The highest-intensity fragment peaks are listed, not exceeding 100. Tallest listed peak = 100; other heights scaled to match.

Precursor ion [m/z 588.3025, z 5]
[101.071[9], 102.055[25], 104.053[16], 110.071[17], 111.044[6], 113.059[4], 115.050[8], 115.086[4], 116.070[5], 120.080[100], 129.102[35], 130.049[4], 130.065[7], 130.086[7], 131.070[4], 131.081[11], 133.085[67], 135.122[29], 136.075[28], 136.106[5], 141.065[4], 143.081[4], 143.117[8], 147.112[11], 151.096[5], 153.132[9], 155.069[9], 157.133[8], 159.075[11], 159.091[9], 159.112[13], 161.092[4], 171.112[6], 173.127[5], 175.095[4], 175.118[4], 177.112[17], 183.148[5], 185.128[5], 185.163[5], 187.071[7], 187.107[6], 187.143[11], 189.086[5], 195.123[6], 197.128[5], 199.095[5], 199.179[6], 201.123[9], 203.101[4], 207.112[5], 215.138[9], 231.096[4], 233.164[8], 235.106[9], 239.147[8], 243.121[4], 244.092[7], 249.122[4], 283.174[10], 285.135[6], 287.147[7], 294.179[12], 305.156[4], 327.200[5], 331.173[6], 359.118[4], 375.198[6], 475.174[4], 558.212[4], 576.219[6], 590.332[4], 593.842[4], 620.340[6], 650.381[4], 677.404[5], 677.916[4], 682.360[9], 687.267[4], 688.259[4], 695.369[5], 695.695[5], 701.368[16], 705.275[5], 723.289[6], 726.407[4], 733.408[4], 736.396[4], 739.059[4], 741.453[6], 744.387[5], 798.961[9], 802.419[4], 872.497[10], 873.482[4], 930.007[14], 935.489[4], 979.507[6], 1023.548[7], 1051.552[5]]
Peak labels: 147.112 is y1; 294.179 is y2; 650.381 is y5; 741.453 is y12^2; 798.961 is y13^2; 872.497 is y14^2; 930.007 is y15^2; 620.340 is y15^3; 682.360 is y17^3; 1051.552 is y18^2; 701.368 is y18^3; 739.059 is y19^3; 189.086 is b2; 475.174 is b5; 576.219 is b6; 723.289 is b7; 129.102 is y1-H2O; 130.086 is y1-NH3; 558.212 is b6-H2O; 705.275 is b7-H2O; 161.092 is a2; 244.092 is GGE internal; 359.118 is GGED internal; 375.198 is FLGG internal; 101.071 is immonium Q; 102.055 is immonium E; 110.071 is immonium H; 120.080 is immonium F
Proposed sequence: STNGDTFLGGEDFDQALLRHIVKEFK (0.99)
PTMs: none; Formula: C131H201N35O42; Theoretical neutral mass: 2936.4668 Da; Backbone bonds with an ion: 13 of 25; Protein's organism: Homo sapiens; Measured neutral mass: 2936.476 Da; Order taken from the database: S1-T2, N3-D5, G10-E11, Q15-I21, V22-E24

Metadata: Source organism: Homo sapiens. enzyme=trypsin. For these spectra the fragmentation method was HCD.